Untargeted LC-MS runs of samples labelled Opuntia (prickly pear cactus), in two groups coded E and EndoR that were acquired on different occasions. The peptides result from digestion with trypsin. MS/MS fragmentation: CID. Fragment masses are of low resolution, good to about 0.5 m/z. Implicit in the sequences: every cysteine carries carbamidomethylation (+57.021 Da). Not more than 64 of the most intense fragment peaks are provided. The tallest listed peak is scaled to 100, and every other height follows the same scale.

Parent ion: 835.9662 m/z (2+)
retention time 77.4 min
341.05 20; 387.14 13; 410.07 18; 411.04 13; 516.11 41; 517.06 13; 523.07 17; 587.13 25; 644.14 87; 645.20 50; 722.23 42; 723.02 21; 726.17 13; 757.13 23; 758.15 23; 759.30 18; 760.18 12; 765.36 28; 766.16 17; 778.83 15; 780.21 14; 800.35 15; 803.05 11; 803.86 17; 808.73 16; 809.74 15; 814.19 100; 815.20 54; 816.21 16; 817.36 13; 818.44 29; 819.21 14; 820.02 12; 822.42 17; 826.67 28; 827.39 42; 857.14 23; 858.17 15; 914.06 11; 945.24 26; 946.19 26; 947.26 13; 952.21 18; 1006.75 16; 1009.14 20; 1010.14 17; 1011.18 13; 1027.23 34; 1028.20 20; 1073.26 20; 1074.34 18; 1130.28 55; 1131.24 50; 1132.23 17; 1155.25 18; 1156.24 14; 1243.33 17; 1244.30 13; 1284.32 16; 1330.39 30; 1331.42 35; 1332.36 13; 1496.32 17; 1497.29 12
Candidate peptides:
1. NLLSLGQMGLGAELVR: 0.99
Mods: none; Molecular formula: C72H127N21O22S; Calculated monoisotopic mass: 1669.9185 Da; Bond coverage: 13 of 15; Observed mass: 1669.918 Da
Peak identities:
b3	341.05
y4	516.11
y4 M+1	517.06
b5-H2O	523.07
y5	587.13
y6	644.14
y14^2	722.23
b7	726.17
y7	757.13
y15^2	778.83
y8	814.19
y8 M+1	815.20
p-H2O^2	826.67
b8	857.14
b8 M+1	858.17
b9	914.06
y9	945.24
b10	1027.23
b10 M+1	1028.20
y10	1073.26
y11	1130.28
b12	1155.25
b12 M+1	1156.24
y12	1243.33
y12 M+1	1244.30
b13	1284.32
y13	1330.39